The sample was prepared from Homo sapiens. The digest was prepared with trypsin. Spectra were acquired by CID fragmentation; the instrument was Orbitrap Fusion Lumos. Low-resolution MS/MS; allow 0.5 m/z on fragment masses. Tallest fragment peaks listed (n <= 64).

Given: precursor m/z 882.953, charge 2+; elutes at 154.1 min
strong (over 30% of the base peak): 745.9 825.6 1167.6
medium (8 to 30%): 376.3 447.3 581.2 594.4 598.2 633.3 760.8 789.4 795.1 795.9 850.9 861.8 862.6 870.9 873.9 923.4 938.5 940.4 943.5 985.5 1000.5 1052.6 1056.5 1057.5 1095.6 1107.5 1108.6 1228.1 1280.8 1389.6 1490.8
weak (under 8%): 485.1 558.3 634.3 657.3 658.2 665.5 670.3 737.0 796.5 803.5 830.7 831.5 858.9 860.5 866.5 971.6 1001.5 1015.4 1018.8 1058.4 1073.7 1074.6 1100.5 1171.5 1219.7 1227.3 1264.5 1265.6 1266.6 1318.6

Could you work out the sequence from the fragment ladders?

The neutral mass of the precursor (m/z 882.953, 2+) is 1763.891 Da.

With water plus a proton (19.018) as the starting point, the y ladder from the C-terminus reads:
y1 376.3: +357.3 = K(+229.16)
y2 447.3: +71.0 = A
y3 594.4: +147.1 = F
y4 665.5: +71.1 = A
y5 825.6: +160.1 = C(+57.02)
y6 938.5: +112.9 = L/I
y7 1052.6: +114.1 = N
y8 1167.6: +115.0 = D
y9 1280.8: +113.2 = L/I
y11 1490.8: +210.0 = a gap that fits L/I + P (order open)
Gap between the last y ion and the whole peptide (MH+): 274.1 = a gap that fits C(+57.02) + N, or H + H (order open)

The b-ion series, read from the N-terminus, with a start of 1.007 (one proton):
b? 485.1: +484.1 = a gap that this step does not resolve
b? 598.2: +113.1 = L/I
b? 940.4: +342.2 = a gap that fits R + W (order open)
b? 1100.5: +160.1 = C(+57.02)
b? 1171.5: +71.0 = A
b? 1318.6: +147.1 = F
b? 1389.6: +71.0 = A
Step from the final b ion to the whole peptide (MH+ - H2O): 357.3 = K(+229.16)

Reading, N- to C-terminus: (274.1 Da)(210.0 Da)LDNLC(cam)AFAK(tmt) (unresolved stretches are given as masses). L = Leu or Ile.

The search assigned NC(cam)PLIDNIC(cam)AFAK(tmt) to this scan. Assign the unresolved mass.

The gap of 274.1 is NC(cam), calculated 274.074.
The gap of 210.0 is PL, calculated 210.137.
Its calculated mass is 1763.890 Da, and the precursor gives 1763.891.

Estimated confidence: 99%
Explained peaks:
376.3,y1
447.3,y2
485.1,b4
581.2,b5-NH3
594.4,y3
598.2,b5
665.5,y4
737.0,y11-H2O^2
745.9,y11^2
825.6,y5
873.9,precursor-H2O^2
923.4,b8-NH3
938.5,y6
940.4,b8
1052.6,y7
1100.5,b9
1167.6,y8
1171.5,b10
1280.8,y9
1318.6,b11
1389.6,b12
1490.8,y11